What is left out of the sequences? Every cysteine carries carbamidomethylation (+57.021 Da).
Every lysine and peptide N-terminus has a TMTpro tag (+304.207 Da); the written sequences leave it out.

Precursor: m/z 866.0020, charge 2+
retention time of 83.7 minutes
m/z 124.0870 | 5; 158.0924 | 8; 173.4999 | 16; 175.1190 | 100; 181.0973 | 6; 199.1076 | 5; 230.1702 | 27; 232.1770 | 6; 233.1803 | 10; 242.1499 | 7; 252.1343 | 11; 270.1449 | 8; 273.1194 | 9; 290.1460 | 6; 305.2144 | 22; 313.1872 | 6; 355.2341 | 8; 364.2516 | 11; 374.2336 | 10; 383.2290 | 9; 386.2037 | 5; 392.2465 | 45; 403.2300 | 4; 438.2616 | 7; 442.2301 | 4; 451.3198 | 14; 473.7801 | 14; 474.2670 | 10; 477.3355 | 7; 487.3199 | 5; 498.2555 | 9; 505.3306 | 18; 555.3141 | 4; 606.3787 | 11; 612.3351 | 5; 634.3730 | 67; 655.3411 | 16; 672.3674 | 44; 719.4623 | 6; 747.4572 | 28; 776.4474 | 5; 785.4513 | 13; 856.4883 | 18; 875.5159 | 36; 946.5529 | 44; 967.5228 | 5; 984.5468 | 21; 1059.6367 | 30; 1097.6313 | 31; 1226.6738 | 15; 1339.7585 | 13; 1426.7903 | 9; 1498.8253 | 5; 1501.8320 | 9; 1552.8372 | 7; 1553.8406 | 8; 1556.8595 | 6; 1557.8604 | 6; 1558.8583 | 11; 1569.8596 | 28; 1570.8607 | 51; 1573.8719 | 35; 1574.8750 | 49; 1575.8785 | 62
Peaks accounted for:
| m/z | ion |
|---|---|
| 175.1190 | y1 |
| 634.3730 | b3 |
| 392.2465 | b1 |
| 672.3674 | y6 |
| 946.5529 | b6 |
| 875.5159 | b5 |
| 1097.6313 | y10 |
| 1059.6367 | b7 |
| 747.4572 | b4 |
| 305.2144 | whole tag |
| 984.5468 | y9 |
| 856.4883 | y8 |
| 505.3306 | b2 |
| 655.3411 | y6-NH3 |
| 1226.6738 | y11 |
| 1339.7585 | y12 |
| 785.4513 | y7 |
| 606.3787 | a3 |
| 252.1343 | PTA-H2O internal |
| 364.2516 | a1 |
| 474.2670 | y4 |
| 383.2290 | ALPT internal |
| 498.2555 | PTALD internal |
| 273.1194 | y2-NH3 |
| 270.1449 | PTA internal |
| 158.0924 | y1-NH3 |
| 477.3355 | a2 |
| 242.1499 | IQ internal |
| 290.1460 | y2 |
| 719.4623 | a4 |
| 181.0973 | PT-H2O internal |
| 313.1872 | IQA internal |
| 967.5228 | y9-NH3 |
| 487.3199 | b2-H2O |
| 386.2037 | y3-NH3 |
| 199.1076 | PT internal |
| 403.2300 | y3 |
| 442.2301 | EIQA internal |
Call: SLEIQALPTALDR
Match probability: 0.99
Other candidates: none close
Elemental formula: C70[13C]7H132N18[15N]2O24
Calculated mass: 1729.9899 Da
Precursor error: -0.3 ppm
Matched intensity: 63%
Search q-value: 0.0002
Stretches of unproven order: P8-T9

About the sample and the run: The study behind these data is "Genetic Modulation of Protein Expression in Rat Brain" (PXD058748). The biological material was derived from Rattus norvegicus. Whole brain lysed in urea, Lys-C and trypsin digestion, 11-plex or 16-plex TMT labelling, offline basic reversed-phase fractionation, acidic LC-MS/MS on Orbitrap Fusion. Protein cleavage by trypsin. Fragmentation was carried out by HCD, with Orbitrap Fusion as the instrument.